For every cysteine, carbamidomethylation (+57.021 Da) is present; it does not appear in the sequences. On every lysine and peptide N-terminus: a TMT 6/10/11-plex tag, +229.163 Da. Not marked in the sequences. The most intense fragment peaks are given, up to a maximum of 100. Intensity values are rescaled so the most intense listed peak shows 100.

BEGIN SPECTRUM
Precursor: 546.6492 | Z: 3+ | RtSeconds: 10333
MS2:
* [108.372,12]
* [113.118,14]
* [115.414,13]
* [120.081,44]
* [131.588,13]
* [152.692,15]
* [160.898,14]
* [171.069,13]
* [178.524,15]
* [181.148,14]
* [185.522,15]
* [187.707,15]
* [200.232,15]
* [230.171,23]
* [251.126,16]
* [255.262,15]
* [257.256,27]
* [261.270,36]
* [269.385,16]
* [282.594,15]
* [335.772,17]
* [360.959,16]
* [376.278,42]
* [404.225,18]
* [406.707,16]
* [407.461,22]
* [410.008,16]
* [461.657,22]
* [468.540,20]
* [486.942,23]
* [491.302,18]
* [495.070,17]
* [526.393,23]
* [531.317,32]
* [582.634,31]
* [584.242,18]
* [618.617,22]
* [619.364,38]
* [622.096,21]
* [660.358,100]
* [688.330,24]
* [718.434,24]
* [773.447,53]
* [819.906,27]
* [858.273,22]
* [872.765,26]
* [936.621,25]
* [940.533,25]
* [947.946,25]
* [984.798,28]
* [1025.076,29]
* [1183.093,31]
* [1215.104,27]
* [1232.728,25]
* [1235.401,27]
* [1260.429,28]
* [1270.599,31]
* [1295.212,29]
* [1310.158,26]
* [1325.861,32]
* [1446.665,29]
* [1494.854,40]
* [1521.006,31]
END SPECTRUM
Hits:
- MGLELFVQDK: high, 99%
Formula: C69[13C]8H126N14[15N]2O20S; Error: -0.4 ppm; Bond coverage: 7 of 9; From protein: Alanine--glyoxylate aminotransferase (MGAL_10B003158, A0A8B6DK82); Location: 335-344; Order not shown by the fragments: M1-L3
Identified fragments:
ion	m/z
imm. F	120.08
whole tag	230.17
y1	376.28
y2	491.30
b3	531.32
y3	619.36
b4	660.36
y4	718.43
b5	773.45

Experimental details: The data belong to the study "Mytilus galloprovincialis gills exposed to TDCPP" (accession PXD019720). Species: Mytilus galloprovincialis. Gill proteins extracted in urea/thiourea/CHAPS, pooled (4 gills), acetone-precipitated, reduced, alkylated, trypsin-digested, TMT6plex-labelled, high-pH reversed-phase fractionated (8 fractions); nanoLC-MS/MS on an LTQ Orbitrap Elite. Experimental condition: run type: fraction series; material: gills; mixed conditions: control, solvent control (acetone) and TDCPP 10 µg/L at 7 and 28 days; extract: high pH reversed-phase peptide fraction; fraction: fraction 6. Cleaved with trypsin. Mass spectrometer: LTQ Orbitrap Elite.